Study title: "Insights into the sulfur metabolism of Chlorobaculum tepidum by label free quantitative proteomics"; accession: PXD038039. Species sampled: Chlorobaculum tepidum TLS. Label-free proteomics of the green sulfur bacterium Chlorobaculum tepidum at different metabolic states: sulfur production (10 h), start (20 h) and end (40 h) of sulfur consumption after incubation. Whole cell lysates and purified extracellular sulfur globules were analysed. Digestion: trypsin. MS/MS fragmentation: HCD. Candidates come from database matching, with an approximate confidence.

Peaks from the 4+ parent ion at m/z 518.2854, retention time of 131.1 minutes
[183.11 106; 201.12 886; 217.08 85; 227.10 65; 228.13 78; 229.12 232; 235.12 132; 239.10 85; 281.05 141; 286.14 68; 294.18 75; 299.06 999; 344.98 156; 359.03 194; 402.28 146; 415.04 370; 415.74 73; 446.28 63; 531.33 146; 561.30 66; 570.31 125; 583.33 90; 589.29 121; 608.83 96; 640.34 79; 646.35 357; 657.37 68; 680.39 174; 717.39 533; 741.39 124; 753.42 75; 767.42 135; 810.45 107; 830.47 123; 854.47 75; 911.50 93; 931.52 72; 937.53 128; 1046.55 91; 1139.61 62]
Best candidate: TPSRIEGIGLDTLADEVRK 99%
Chemical formula: C88H152N26O31
Calculated monoisotopic mass: 2069.1117 Da
Precursor mass error: +0.4 ppm
Intensity explained: 35%
Precursor neutral mass: 2069.112 Da
Order taken from the database: T1-S3, R4-G7, V17-K19
Fragment ions: 228.13 int. GIG; 286.14 b3; 402.28 y3; 415.74 y7++; 531.33 y4; 561.30 b11-H2O++; 570.31 b11++; 608.83 y11++; 640.34 int. PSRIEG; 646.35 y5; 717.39 y6; 741.39 b7; 830.47 y7; 854.47 b8; 911.50 b9; 931.52 y8; 1046.55 y9; 1139.61 b11